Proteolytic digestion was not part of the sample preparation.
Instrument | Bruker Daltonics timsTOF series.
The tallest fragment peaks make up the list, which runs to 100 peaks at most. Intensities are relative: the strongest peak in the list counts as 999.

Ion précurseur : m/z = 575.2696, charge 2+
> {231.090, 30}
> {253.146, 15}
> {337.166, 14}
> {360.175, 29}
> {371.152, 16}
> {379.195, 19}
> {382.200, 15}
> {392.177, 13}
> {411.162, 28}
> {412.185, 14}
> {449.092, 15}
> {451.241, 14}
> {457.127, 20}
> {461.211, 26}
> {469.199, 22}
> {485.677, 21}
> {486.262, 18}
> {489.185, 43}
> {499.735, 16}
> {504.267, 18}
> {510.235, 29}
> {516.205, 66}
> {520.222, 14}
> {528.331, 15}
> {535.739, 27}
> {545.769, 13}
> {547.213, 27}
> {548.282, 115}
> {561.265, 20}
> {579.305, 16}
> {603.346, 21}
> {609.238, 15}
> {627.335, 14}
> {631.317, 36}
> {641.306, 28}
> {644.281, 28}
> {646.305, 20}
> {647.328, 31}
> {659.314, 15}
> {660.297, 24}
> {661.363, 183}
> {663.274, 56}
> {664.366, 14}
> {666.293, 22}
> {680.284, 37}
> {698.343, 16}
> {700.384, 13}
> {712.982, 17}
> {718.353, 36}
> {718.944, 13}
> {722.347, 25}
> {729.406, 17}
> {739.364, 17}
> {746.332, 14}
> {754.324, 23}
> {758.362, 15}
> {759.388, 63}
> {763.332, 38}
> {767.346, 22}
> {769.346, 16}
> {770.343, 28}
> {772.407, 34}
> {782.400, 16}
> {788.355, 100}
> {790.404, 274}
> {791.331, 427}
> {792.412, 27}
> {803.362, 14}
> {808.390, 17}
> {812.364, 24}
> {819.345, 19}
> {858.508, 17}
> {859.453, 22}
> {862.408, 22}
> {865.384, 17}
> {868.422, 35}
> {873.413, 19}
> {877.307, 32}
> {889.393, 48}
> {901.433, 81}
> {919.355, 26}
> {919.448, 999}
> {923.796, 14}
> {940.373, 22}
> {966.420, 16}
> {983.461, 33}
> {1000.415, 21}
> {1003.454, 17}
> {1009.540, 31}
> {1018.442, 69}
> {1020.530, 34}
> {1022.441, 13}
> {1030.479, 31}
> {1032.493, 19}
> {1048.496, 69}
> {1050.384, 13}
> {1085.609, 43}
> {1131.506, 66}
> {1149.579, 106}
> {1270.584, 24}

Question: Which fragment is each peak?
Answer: 392.177 y3 | 548.282 y4 | 661.363 y5 | 790.404 y6 | 919.448 y7 | 1048.496 y8 | 489.185 b4 | 758.362 b6 | 889.393 b7 | 1018.442 b8 | 772.407 y6-H2O | 901.433 y7-H2O | 1030.479 y8-H2O

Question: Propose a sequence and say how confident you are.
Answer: TEEEIRMEL
Confidence: high, 99%

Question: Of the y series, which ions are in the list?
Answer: y3, y4, y5, y6, y7 and y8.